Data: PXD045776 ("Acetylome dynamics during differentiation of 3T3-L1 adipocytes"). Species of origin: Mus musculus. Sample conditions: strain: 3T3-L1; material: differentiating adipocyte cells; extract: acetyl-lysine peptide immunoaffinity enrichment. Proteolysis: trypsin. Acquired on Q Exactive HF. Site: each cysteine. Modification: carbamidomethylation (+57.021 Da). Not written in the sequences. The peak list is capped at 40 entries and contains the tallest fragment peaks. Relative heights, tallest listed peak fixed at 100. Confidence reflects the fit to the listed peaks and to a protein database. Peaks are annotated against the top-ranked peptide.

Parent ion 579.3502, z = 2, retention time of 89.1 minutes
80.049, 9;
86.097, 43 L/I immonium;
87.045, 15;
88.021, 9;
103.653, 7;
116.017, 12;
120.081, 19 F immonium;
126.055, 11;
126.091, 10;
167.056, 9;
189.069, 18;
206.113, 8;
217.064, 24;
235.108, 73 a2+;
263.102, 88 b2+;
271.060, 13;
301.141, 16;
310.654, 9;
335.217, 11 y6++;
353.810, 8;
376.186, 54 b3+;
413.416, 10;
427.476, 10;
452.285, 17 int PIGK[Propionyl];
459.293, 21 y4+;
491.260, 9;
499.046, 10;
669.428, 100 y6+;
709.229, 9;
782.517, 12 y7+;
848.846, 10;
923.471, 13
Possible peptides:
1. DFLIPIGK[Propionyl]AK	very weak
2. DFLIPIGKAK[Propionyl]	very weak
The site of the modification is ambiguous.
Measured neutral mass: 1156.686 Da